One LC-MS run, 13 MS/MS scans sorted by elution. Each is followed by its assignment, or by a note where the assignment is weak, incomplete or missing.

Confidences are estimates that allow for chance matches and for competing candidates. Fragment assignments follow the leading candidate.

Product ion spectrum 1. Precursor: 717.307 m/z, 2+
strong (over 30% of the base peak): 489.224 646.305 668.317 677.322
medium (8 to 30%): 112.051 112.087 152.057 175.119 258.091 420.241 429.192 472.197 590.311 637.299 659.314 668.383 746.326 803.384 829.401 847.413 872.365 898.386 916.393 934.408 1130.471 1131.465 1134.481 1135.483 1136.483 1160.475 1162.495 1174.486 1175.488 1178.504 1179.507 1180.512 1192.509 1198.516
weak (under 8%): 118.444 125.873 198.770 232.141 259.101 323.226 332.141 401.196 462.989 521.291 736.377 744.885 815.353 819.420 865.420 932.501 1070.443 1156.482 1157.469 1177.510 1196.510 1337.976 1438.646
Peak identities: 175.119 is y1 | 232.141 is y2 | 489.224 is y4 | 746.326 is y6 | 420.241 is b1 | 521.291 is b2 | 472.197 is y4-NH3 | 815.353 is y7-H3PO4 | 916.393 is y8-H3PO4 | 590.311 is b3-H3PO4 | 847.413 is b5-H3PO4 | 668.317 is parent-H3PO4^2 | 112.087 is immonium R-NH3
Likeliest peptide: (+304.21)-DTS(+79.97)QEPC(+57.02)GR
Certainty: 0.99
Close rivals: -
Matched intensity: 33% | Backbone bonds with an ion: 6 of 8 | Source protein: Ankyrin-3 (ANK3, Q12955)

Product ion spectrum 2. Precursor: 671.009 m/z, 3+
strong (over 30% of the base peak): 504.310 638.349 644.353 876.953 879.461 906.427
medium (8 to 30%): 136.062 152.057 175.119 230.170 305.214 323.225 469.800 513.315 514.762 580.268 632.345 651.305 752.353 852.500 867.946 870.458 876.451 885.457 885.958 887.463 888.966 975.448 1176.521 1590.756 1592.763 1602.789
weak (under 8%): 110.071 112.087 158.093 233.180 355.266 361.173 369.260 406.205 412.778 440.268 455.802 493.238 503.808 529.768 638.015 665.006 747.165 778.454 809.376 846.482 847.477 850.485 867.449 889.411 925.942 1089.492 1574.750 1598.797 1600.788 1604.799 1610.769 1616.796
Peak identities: 175.119 is y1 | 406.205 is y4 | 493.238 is y5 | 580.268 is y6 | 651.305 is y7 | 752.353 is y8 | 809.376 is y9 | 906.427 is y10 | 369.260 is b1^2 | 412.778 is b2^2 | 469.800 is b3^2 | 158.093 is y1-NH3 | 975.448 is y11-H3PO4 | 1089.492 is y12-H3PO4 | 1176.521 is y13-H3PO4 | 504.310 is b4-H3PO4^2 | 638.349 is parent-H3PO4^3 | 665.006 is parent-H2O^3 | 112.087 is immonium R-NH3 | 305.214 is whole tag
Likeliest peptide: (+304.21)-K(+304.21)SNS(+79.97)PGTASSGSSR
Certainty: 0.99
Close rivals: -
Matched intensity: 45% | Backbone bonds with an ion: 11 of 13 | Source protein: Zinc finger C2HC domain-containing protein 1A (ZC2HC1A, Q96GY0)

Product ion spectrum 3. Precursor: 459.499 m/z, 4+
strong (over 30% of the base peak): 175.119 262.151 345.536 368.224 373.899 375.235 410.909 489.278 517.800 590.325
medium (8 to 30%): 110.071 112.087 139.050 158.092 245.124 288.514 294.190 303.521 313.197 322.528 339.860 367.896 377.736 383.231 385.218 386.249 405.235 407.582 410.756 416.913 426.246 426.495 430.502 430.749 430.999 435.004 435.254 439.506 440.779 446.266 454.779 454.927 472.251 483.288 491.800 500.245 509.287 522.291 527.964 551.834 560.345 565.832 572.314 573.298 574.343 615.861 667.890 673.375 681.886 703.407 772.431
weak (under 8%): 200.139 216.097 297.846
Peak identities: 175.119 is y1 | 262.151 is y2 | 375.235 is y3 | 489.278 is y4 | 590.325 is y5 | 703.407 is y6 | 386.249 is b4^2 | 454.779 is b5^2 | 303.521 is b5^3 | 483.288 is b6^2 | 322.528 is b6^3 | 158.092 is y1-NH3 | 245.124 is y2-NH3 | 472.251 is y4-NH3 | 572.314 is y5-H2O | 573.298 is y5-NH3 | 772.431 is y7-H3PO4 | 377.736 is b4-NH3^2 | 446.266 is b5-NH3^2 | 517.800 is b7-H3PO4^2 | 574.343 is b8-H3PO4^2 | 681.886 is b10-H3PO4^2 | 435.004 is parent-H3PO4^4 | 216.097 is internal TN | 110.071 is immonium H | 112.087 is immonium R-NH3 | 435.254 is parent-H3PO4^4+i
Likeliest peptide: (+304.21)-RRPGHGS(+79.97)LTNISR
Certainty: 0.99
Close rivals: -
Matched intensity: 47% | Backbone bonds with an ion: 9 of 12 | Source protein: SLIT-ROBO Rho GTPase-activating protein 1 (SRGAP1, Q7Z6B7)

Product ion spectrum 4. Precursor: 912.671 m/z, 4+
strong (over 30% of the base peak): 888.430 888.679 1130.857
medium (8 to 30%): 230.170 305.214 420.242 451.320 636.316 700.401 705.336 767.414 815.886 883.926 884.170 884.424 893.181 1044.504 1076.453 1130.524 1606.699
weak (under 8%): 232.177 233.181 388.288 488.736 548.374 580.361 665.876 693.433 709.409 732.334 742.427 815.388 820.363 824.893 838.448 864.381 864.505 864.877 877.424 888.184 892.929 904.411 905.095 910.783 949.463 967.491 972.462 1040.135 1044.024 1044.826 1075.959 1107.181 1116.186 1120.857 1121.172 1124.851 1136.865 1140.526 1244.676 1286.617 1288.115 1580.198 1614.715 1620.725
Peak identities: 451.320 is y1 | 580.361 is y2 | 709.409 is y3 | 838.448 is y4 | 967.491 is y5 | 700.401 is y6^2 | 1044.024 is y13^2 | 910.783 is y19^3 | 1614.715 is y23^2 | 420.242 is b1 | 636.316 is b3 | 705.336 is b4-H3PO4 | 820.363 is b5-H3PO4 | 488.736 is b6-H3PO4^2 | 732.334 is b11-H3PO4^2 | 1075.959 is b18-H3PO4^2 | 888.184 is parent-H3PO4^4 | 305.214 is whole tag | 1076.453 is b18-H3PO4^2+i
Likeliest peptide: (+304.21)-DTDS(+79.97)DREAGTETGGENNDK(+304.21)EEEEK(+304.21)
Certainty: 0.95
Close rivals: -
Matched intensity: 23% | Backbone bonds with an ion: 10 of 23 | Source protein: Histone-lysine N-methyltransferase EZH2 (EZH2, Q15910)

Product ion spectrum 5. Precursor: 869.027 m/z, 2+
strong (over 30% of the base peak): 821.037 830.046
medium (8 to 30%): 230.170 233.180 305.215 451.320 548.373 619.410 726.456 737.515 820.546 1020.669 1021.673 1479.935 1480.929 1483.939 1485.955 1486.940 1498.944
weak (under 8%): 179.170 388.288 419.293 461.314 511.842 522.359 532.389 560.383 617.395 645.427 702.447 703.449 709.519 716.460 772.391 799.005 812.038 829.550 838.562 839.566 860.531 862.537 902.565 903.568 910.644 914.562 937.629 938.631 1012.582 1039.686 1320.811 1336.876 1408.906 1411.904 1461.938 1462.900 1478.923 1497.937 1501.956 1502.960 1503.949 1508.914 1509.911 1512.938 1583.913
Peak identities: 451.320 is y1 | 522.359 is y2 | 619.410 is y3 | 737.515 is b1 | 838.562 is b2 | 937.629 is b3 | 702.447 is y4-H3PO4 | 902.565 is y6-H3PO4 | 820.546 is b2-H2O | 1020.669 is b4-H3PO4 | 709.519 is a1 | 305.215 is whole tag
Likeliest peptide: (+304.21)-K(+304.21)TVT(+79.97)PAK(+304.21)
Certainty: 0.99
Close rivals: -
Matched intensity: 19% | Backbone bonds with an ion: 6 of 6 | Source protein: Nucleolin (NCL, P19338)

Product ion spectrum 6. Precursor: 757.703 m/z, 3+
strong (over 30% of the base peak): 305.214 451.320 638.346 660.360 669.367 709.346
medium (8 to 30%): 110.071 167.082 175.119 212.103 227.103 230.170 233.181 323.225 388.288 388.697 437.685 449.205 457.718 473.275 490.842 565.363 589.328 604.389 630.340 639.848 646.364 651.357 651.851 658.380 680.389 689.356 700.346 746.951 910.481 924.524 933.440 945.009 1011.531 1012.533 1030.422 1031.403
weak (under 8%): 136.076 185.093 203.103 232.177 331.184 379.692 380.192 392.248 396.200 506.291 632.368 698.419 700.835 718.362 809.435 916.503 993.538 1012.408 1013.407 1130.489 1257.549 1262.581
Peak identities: 451.320 is y1 | 565.363 is y2 | 680.389 is y3 | 809.435 is y4 | 910.481 is y5 | 1011.531 is y6 | 392.248 is b1 | 506.291 is b2 | 689.356 is b4-H3PO4 | 1030.422 is b7-H2O | 1031.403 is b7-NH3 | 305.214 is whole tag | 1012.533 is y6+i
Likeliest peptide: (+304.21)-SNS(+79.97)NSSSVITTEDNK(+304.21)
Certainty: 0.70
Close rivals: (+304.21)-SNSNS(+79.97)SSVITTEDNK(+304.21) (0.25)
Source protein: Filamin A-interacting protein 1-like (FILIP1L, Q4L180)

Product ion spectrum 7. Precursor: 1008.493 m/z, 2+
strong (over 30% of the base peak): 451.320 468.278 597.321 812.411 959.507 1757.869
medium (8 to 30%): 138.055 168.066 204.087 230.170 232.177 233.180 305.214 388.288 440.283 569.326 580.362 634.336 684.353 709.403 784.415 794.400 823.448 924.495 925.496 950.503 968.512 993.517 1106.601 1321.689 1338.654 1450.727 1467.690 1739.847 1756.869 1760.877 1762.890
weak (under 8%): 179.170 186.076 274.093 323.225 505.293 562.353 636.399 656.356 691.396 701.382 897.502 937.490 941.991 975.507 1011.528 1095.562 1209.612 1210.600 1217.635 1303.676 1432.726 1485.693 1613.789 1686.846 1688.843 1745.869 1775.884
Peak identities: 451.320 is y1 | 580.362 is y2 | 709.403 is y3 | 823.448 is y4 | 924.495 is y5 | 468.278 is b1 | 597.321 is b2 | 684.353 is b3 | 812.411 is b4 | 925.496 is b5 | 562.353 is y2-H2O | 691.396 is y3-H2O | 993.517 is y6-H3PO4 | 1106.601 is y7-H3PO4 | 1321.689 is y9-H3PO4 | 1450.727 is y10-H3PO4 | 794.400 is b4-H2O | 1095.562 is b7-H3PO4 | 1209.612 is b8-H3PO4 | 1338.654 is b9-H3PO4 | 1467.690 is b10-H3PO4 | 440.283 is a1 | 569.326 is a2 | 656.356 is a3 | 784.415 is a4 | 897.502 is a5 | 959.507 is parent-H3PO4^2 | 305.214 is whole tag
Likeliest peptide: (+304.21)-YESQLS(+79.97)TNEEK(+304.21)
Certainty: 0.98
Close rivals: -
Matched intensity: 61% | Backbone bonds with an ion: 10 of 10 | Source protein: Zinc transporter ZIP6 (SLC39A6, Q13433)

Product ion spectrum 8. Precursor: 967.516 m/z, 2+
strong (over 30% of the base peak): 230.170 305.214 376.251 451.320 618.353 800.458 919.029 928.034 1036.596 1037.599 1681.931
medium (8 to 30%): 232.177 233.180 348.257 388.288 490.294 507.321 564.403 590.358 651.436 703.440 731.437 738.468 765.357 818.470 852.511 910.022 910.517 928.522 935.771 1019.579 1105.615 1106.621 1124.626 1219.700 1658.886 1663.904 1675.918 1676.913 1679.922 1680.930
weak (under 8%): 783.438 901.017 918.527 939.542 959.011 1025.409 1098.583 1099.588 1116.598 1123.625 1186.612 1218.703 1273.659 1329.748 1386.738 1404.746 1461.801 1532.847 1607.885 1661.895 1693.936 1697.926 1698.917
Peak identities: 451.320 is y1 | 564.403 is y2 | 651.436 is y3 | 738.468 is y4 | 852.511 is y5 | 939.542 is y6 | 1036.596 is y7 | 376.251 is b1 | 490.294 is b2 | 618.353 is b3 | 731.437 is b4 | 1105.615 is y8-H3PO4 | 1218.703 is y9-H3PO4 | 800.458 is b5-H3PO4 | 1098.583 is b8-H3PO4 | 348.257 is a1 | 590.358 is a3 | 703.440 is a4 | 918.527 is parent-H3PO4^2 | 959.011 is parent-NH3^2 | 305.214 is whole tag | 1037.599 is y7+i | 1099.588 is b8-H3PO4+i | 1106.621 is y8-H3PO4+i
Likeliest peptide: (+304.21)-ANQIS(+79.97)PSNSSLK(+304.21)
Certainty: 0.99
Close rivals: -
Matched intensity: 50% | Backbone bonds with an ion: 11 of 11 | Source protein: B-cell CLL/lymphoma 9-like protein (BCL9L, Q86UU0)

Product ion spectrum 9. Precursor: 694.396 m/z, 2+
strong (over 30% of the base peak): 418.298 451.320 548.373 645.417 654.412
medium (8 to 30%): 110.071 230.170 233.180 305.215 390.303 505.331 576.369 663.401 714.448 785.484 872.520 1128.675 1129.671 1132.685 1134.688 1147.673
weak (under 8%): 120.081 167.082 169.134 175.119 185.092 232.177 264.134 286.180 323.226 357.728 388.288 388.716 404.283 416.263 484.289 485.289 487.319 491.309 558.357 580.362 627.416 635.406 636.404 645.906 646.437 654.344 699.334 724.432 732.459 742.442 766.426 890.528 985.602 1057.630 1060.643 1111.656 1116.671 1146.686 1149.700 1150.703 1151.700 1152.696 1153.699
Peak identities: 451.320 is y1 | 548.373 is y2 | 418.298 is b1 | 505.331 is b2 | 576.369 is b3 | 627.416 is y3-H2O | 714.448 is y4-H3PO4 | 357.728 is y4-H3PO4^2 | 785.484 is y5-H3PO4 | 872.520 is y6-H3PO4 | 487.319 is b2-H2O | 558.357 is b3-H2O | 742.442 is b5-H3PO4 | 390.303 is a1 | 305.215 is whole tag
Likeliest peptide: (+304.21)-LSAS(+79.97)PPK(+304.21)
Certainty: 0.99
Close rivals: -
Matched intensity: 37% | Backbone bonds with an ion: 5 of 6 | Source protein: Ubiquitin carboxyl-terminal hydrolase 33 (USP33, Q8TEY7)

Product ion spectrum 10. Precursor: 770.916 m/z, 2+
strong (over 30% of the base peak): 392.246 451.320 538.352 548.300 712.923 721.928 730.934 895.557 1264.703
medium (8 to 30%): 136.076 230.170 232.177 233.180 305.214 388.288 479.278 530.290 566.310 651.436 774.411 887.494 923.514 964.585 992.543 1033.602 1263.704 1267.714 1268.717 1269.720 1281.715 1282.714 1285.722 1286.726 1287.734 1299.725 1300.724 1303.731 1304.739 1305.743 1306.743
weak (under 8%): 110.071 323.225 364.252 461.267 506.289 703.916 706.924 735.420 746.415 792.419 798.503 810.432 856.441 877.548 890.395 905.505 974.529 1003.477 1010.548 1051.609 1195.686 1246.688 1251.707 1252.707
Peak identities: 451.320 is y1 | 538.352 is y2 | 651.436 is y3 | 798.503 is y4 | 895.557 is y5 | 392.246 is b1 | 479.278 is b2 | 890.395 is b5 | 1003.477 is b6 | 877.548 is y5-H2O | 964.585 is y6-H3PO4 | 1051.609 is y7-H3PO4 | 461.267 is b2-H2O | 548.300 is b3-H3PO4 | 792.419 is b5-H3PO4 | 905.505 is b6-H3PO4 | 992.543 is b7-H3PO4 | 364.252 is a1 | 721.928 is parent-H3PO4^2 | 305.214 is whole tag
Likeliest peptide: (+304.21)-SSS(+79.97)PFLSK(+304.21)
Certainty: 0.99
Close rivals: -
Matched intensity: 45% | Backbone bonds with an ion: 7 of 7 | Source protein: Cyclin-dependent kinase 12 (CDK12, Q9NYV4)

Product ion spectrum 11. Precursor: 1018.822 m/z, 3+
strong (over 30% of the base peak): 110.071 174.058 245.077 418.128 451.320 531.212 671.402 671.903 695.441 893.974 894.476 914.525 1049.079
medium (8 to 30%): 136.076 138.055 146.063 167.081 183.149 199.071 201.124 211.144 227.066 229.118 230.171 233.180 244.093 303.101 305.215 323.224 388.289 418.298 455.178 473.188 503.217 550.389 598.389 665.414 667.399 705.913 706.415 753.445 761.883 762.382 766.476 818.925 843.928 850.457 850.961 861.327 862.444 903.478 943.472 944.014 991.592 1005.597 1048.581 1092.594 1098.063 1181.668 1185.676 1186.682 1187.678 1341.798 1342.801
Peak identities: 451.320 is y1 | 598.389 is y2 | 766.476 is y4 | 991.592 is y6 | 1341.798 is y9 | 671.402 is y9^2 | 174.058 is b1 | 303.101 is b2 | 418.128 is b3 | 531.212 is b4 | 861.327 is b7 | 705.913 is y10-H3PO4^2 | 850.457 is y13-H3PO4^2 | 893.974 is y14-H3PO4^2 | 1048.581 is y17-H3PO4^2 | 146.063 is a1 | 503.217 is a4 | 473.188 is internal EDLD | 305.215 is whole tag | 671.903 is y9^2+i | 706.415 is y10-H3PO4^2+i | 850.961 is y13-H3PO4^2+i | 894.476 is y14-H3PO4^2+i | 1342.801 is y9+i
Likeliest peptide: (+42.01)-MEDLDQSPLVSSSDS(+79.97)PPRPQPAFK(+304.21)
Certainty: 0.95
Close rivals: -
Matched intensity: 52% | Backbone bonds with an ion: 10 of 23 | Source protein: Reticulon-4 (RTN4, Q9NQC3)

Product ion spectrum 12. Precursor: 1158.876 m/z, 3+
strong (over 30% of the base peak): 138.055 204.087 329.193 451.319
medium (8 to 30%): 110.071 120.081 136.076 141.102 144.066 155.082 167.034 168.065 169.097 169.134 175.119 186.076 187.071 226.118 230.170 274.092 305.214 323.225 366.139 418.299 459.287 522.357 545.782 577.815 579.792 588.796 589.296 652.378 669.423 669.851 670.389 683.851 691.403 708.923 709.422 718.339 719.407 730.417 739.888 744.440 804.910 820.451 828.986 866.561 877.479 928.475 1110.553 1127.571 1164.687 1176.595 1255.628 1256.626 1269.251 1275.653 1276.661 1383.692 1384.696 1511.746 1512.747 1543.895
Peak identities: 175.119 is y1 | 329.193 is y3 | 670.389 is y6 | 928.475 is y8 | 1127.571 is y10 | 1255.628 is y12 | 1383.692 is y14 | 1511.746 is y16 | 1176.595 is y24^2 | 652.378 is y6-H2O | 1110.553 is y10-NH3 | 730.417 is b4-H3PO4 | 739.888 is b12-H3PO4^2 | 305.214 is whole tag | 1256.626 is y12+i | 1384.696 is y14+i
Likeliest peptide: (+304.21)-RES(+79.97)AAS(+79.97)GLGGLLEEEGAGAGAAQEEVLEPGR
Certainty: 0.90
Close rivals: -
Matched intensity: 24% | Backbone bonds with an ion: 9 of 30 | Source protein: 182 kDa tankyrase-1-binding protein (TNKS1BP1, Q9C0C2)

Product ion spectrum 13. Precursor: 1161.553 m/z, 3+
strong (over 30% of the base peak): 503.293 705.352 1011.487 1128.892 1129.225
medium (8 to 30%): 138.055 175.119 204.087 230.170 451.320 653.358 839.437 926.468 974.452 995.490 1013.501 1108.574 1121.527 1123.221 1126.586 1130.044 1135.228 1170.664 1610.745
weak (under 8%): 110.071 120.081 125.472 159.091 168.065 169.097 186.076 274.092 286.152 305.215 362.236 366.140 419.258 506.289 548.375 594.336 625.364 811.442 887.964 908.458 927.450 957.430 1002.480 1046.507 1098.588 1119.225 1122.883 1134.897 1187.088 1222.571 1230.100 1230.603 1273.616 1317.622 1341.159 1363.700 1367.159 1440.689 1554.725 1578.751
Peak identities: 175.119 is y1 | 503.293 is y4 | 705.352 is y6 | 974.452 is y9 | 1121.527 is y10 | 1222.571 is y11 | 1610.745 is y15 | 927.450 is y17^2 | 1011.487 is y19^2 | 362.236 is b1 | 419.258 is b2 | 506.289 is b3 | 653.358 is b4 | 839.437 is b5 | 926.468 is b6 | 1013.501 is b7 | 1126.586 is b8 | 286.152 is y2-NH3 | 957.430 is y9-NH3 | 1002.480 is y19-H2O^2 | 1130.044 is y22-H3PO4^2 | 1230.100 is y24-H3PO4^2 | 1273.616 is y25-H3PO4^2 | 908.458 is b6-H2O | 995.490 is b7-H2O | 1108.574 is b8-H2O | 1363.700 is b11-H3PO4 | 887.964 is b15-H3PO4^2 | 625.364 is a4 | 811.442 is a5 | 1098.588 is a8 | 1128.892 is parent-H3PO4^3 | 169.097 is internal PA | 120.081 is immonium F | 159.091 is immonium W | 305.215 is whole tag | 1129.225 is parent-H3PO4^3+i | 1230.603 is y24-H3PO4^2+i
Likeliest peptide: (+304.21)-GGSFWSSIPAS(+79.97)PASRPGSFTFPGDSDSLQR
Certainty: 0.98
Close rivals: -
Matched intensity: 76% | Backbone bonds with an ion: 17 of 29 | Source protein: Triple functional domain protein (TRIO, O75962)

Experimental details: Species of origin: Homo sapiens. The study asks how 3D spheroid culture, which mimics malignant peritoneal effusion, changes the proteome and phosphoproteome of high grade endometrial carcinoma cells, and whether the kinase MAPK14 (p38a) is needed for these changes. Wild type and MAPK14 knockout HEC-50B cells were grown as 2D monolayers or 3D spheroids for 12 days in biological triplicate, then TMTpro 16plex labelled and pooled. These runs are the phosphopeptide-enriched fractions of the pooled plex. Sample conditions: strain: HEC-50B; material: cells; time: 12 days culture; extract: phosphopeptides (Fe-NTA enrichment); mixed conditions: wild type and MAPK14 knockout, 2D monolayer and 3D spheroid; fraction: 2. Digestion of the proteins employed trypsin. Spectra were recorded on Orbitrap Exploris 480 using HCD fragmentation.